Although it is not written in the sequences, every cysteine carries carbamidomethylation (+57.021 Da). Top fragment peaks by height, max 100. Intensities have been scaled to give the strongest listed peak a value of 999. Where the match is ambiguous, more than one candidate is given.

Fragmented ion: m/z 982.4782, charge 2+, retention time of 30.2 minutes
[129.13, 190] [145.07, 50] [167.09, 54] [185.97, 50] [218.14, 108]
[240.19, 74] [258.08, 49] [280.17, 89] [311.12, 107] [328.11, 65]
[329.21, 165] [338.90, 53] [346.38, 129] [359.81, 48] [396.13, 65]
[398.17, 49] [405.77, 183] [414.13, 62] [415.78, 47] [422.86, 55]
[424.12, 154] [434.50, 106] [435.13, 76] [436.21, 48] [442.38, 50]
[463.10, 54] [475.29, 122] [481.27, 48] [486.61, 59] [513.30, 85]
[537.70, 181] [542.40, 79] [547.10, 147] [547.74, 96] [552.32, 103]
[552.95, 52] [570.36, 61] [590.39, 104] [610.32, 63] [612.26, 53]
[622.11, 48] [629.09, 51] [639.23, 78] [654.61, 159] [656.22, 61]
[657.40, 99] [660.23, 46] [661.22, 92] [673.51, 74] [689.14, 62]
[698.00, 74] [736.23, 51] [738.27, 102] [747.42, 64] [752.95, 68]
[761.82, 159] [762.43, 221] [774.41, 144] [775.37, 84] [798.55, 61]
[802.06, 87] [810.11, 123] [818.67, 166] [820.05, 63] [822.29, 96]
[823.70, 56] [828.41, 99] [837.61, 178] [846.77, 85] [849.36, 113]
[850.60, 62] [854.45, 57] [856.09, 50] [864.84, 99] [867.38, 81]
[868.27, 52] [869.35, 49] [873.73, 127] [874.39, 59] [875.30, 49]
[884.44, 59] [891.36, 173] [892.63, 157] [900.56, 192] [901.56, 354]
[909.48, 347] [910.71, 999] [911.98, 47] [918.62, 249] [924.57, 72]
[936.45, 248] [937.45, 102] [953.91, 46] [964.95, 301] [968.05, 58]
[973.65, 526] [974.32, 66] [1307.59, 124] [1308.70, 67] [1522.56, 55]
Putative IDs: {"GSPSLGASPHHSSTGEEKAK": 0.99}
Calculated monoisotopic mass: 1962.9395 Da | Precursor error: +1.2 ppm | Backbone bonds with an ion: 14 of 19 | Source protein: Rab11 family-interacting protein 5 (Rab11fip5, Q8R361) | Protein positions: 479-498 | Species: Mus musculus
Labelled peaks: 910.71 (y18²⁺), 973.65 (p-H2O²⁺), 901.56 (y18-H2O²⁺), 909.48 (b19²⁺), 936.45 (y9), 762.43 (y7), 129.13 (y1-H2O), 891.36 (b10), 818.67 (y16²⁺), 329.21 (b4), 761.82 (y15²⁺), 654.61 (y12²⁺), 424.12 (b5-H2O), 346.38 (y3), 1307.59 (y12), 475.29 (y4), 849.36 (y8), 218.14 (y2), 311.12 (b4-H2O), 552.32 (b7-H2O), 937.45 (y9 isotope), 657.40 (b8), 661.22 (y6), 542.40 (a7), 639.23 (b8-H2O), 698.00 (y13²⁺), 1308.70 (y12 isotope), 414.13 (a5), 570.36 (b7), 736.23 (b9-H2O), 145.07 (b2), 442.38 (b5), 481.27 (b6-H2O)

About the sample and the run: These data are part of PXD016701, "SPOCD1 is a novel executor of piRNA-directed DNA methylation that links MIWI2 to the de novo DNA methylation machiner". Taxonomy: Mus musculus. Conditions of this sample: material: foetal testis; time: embryonic day 16.5; genotype: wild type; treatment: benzonase; extract: anti-HA immunoprecipitation. Proteins were digested with trypsin. Spectra from Orbitrap Fusion Lumos, fragmentation method HCD. Expect fragment mass errors of up to 0.5 m/z.